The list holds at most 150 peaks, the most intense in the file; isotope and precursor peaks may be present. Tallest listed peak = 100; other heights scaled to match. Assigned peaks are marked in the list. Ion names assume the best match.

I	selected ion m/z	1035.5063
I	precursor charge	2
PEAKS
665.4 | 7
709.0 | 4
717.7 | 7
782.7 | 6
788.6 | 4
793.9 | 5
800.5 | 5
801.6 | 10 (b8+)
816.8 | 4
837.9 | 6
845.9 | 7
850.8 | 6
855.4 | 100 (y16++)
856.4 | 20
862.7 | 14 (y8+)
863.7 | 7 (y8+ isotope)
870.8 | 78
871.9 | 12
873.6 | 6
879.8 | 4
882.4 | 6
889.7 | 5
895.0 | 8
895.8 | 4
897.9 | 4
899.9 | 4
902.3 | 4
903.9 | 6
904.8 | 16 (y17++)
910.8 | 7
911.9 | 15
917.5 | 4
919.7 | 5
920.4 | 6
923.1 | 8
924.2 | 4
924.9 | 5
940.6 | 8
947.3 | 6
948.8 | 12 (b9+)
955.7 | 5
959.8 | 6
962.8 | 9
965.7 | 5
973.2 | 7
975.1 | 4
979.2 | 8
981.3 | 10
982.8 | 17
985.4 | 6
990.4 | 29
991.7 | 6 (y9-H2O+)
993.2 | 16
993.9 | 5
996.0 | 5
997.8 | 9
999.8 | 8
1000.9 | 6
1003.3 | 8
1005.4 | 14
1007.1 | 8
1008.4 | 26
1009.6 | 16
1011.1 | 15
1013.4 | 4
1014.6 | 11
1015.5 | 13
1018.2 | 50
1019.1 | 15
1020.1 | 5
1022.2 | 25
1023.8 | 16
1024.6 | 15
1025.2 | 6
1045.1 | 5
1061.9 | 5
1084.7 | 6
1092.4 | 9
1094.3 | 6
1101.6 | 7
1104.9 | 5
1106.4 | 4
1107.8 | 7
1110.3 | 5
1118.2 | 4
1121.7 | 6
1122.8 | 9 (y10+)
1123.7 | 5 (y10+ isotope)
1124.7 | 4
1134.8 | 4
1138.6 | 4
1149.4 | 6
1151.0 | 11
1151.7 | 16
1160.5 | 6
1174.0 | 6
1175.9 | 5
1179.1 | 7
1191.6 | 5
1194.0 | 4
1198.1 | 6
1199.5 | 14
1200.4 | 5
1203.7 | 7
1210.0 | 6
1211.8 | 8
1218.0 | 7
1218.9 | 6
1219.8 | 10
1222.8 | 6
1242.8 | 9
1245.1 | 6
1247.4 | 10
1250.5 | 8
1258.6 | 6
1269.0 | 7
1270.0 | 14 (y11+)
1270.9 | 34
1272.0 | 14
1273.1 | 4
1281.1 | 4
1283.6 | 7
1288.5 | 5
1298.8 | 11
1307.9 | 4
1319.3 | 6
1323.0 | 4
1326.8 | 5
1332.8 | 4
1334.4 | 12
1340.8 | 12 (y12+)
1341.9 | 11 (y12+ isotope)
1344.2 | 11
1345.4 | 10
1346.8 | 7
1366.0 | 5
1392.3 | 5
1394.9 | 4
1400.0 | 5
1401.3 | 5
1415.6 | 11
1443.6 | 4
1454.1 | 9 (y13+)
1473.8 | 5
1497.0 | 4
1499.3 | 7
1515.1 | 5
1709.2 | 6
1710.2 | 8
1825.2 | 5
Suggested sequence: DFVPSALAFLM(+15.99)N(+0.98)GESDIVK
Assignment confidence: weak, 40%
Precursor neutral mass: 2068.998 Da

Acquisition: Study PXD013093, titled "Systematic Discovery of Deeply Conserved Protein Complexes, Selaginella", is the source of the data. The sample was obtained from Selaginella moellendorffii. The sample: run type: fraction series; material: green tissue; extract: native protein extract, size exclusion chromatography; fraction: SEC fraction 06. Enzymatic digestion was performed using trypsin. The instrument was Orbitrap Fusion Lumos. Fragments were measured at unit resolution, so match them within 0.5 m/z.